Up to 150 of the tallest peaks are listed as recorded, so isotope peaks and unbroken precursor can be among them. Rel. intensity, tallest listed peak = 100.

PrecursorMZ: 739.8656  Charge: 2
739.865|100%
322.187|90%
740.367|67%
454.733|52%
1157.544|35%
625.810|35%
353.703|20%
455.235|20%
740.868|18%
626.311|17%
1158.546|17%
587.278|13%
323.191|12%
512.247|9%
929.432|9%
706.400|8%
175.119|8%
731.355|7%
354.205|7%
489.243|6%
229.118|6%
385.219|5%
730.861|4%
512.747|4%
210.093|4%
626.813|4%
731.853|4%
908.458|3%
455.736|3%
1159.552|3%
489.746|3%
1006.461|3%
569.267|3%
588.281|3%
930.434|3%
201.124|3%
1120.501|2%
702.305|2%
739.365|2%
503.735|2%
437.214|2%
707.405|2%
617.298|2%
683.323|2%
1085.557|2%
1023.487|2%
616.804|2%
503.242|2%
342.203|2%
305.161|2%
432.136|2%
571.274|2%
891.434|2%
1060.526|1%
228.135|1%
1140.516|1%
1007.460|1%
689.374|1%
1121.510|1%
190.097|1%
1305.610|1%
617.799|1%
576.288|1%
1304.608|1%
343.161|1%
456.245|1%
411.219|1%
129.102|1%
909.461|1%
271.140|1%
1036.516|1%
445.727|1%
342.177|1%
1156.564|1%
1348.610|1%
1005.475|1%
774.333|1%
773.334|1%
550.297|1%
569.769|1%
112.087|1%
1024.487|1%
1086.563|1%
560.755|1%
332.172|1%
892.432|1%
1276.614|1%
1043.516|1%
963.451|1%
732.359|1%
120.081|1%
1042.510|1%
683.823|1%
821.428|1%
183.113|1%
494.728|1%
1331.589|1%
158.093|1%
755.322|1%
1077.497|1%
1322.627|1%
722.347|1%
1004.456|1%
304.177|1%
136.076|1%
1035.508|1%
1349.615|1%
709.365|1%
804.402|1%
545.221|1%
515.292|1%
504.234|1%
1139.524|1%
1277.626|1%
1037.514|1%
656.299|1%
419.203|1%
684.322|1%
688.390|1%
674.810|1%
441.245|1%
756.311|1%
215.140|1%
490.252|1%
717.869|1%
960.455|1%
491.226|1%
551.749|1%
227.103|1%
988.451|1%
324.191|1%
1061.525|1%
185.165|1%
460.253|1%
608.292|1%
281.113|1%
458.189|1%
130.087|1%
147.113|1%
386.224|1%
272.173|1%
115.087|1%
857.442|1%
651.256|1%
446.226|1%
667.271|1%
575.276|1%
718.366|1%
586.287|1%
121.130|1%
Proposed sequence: IDLNN(deam)SDIRDFR
Estimated probability: 95%
Modified residues: deamidation on N5; Bond coverage: 10 of 11; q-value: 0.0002; From protein: Photosystem II extrinsic protein U (psbU, Q55332); Residues: 53-64; Protein's organism: Synechocystis sp.; Measured neutral mass: 1477.717 Da; Residues whose order the peaks leave open: I8-R9
Fragment annotation: 739.87 (parent(2+)) | 322.19 (y(2)) | 740.37 (parent(2+) M+1) | 454.73 (y(7)(2+)) | 1157.54 (b(10)) | 625.81 (y(10)(2+)) | 455.24 (y(7)(2+) M+1) | 740.87 (parent(2+) M+2) | 626.31 (y(10)(2+) M+1) | 1158.55 (b(10) M+1) | 323.19 (y(2) M+1) | 512.25 (y(8)(2+)) | 706.40 (y(5)) | 175.12 (y(1)) | 731.36 (parent-NH3(2+)) | 229.12 (b(2)) | 385.22 (int(DIR)) | 730.86 (parent-H2O(2+)) | 512.75 (y(8)(2+) M+1) | 626.81 (y(10)(2+) M+2) | 731.85 (parent-NH3(2+) M+1) | 908.46 (y(7)) | 455.74 (y(7)(2+) M+2) | 1159.55 (b(10) M+2) | 1006.46 (y(8)-NH3) | 569.27 (y(9)(2+)) | 201.12 (a(2)) | 1120.50 (y(9)-NH3) | 503.74 (y(8)-NH3(2+)) | 437.21 (y(3)) | 707.41 (y(5) M+1) | 617.30 (y(10)-NH3(2+)) | 683.32 (y(11)(2+)) | 1023.49 (y(8)) | 616.80 (y(10)-H2O(2+)) | 503.24 (y(8)-H2O(2+)) | 342.20 (b(3)) | 305.16 (y(2)-NH3) | 432.14 (int(NN(deam)SD)) | 571.27 (b(5)) | 891.43 (y(7)-NH3) | 228.14 (int(LN)) | 1140.52 (b(10)-NH3) | 1007.46 (y(8)-NH3 M+1) | 689.37 (y(5)-NH3) | 1121.51 (y(9)-NH3 M+1) | 1305.61 (b(11) M+1) | 617.80 (y(10)-NH3(2+) M+1) | 576.29 (y(4)-NH3) | 1304.61 (b(11)) | 343.16 (int(DLN)) | 456.25 (b(4)) | 411.22 (y(6)(2+)) | 909.46 (y(7) M+1) | 445.73 (y(7)-H2O(2+)) | 1348.61 (y(11)-NH3) | 1005.48 (y(8)-H2O) | 773.33 (b(7)) | 569.77 (y(9)(2+) M+1) | 112.09 (Imm-R-NH3) | 1024.49 (y(8) M+1) | 560.76 (y(9)-NH3(2+)) | 892.43 (y(7)-NH3 M+1) | 1276.61 (a(11)) | 1043.52 (b(9) M+1) | 732.36 (parent-NH3(2+) M+2) | 120.08 (Imm-F) | 1042.51 (b(9)) | 683.82 (y(11)(2+) M+1) | 821.43 (y(6)) | 158.09 (y(1)-NH3) | 755.32 (b(7)-H2O) | 304.18 (y(2)-H2O) | 1349.62 (y(11)-NH3 M+1) | 804.40 (y(6)-NH3) | 504.23 (y(8)-NH3(2+) M+1) | 1139.52 (b(10)-H2O) | 1277.63 (a(11) M+1) | 419.20 (y(3)-H2O) | 684.32 (y(11)(2+) M+2) | 688.39 (y(5)-H2O) | 674.81 (y(11)-NH3(2+)) | 756.31 (b(7)-NH3) | 324.19 (y(2) M+2) | 458.19 (int(DLNN(deam))) | 386.22 (int(DIR) M+1) | 446.23 (y(7)-H2O(2+) M+1)

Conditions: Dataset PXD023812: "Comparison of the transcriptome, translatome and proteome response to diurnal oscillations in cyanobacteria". Sampled organism(s): Synechocystis sp. PCC 6803 substr. GT-I. Experimental condition: strain: PCC 6803 substrain GT-I; material: cells; medium: BG-11; setting: turbidostat photobioreactor, artificial day-night light regime, 7% CO2. Proteolytic enzyme: trypsin. Instrument and fragmentation method: Q Exactive HF, HCD.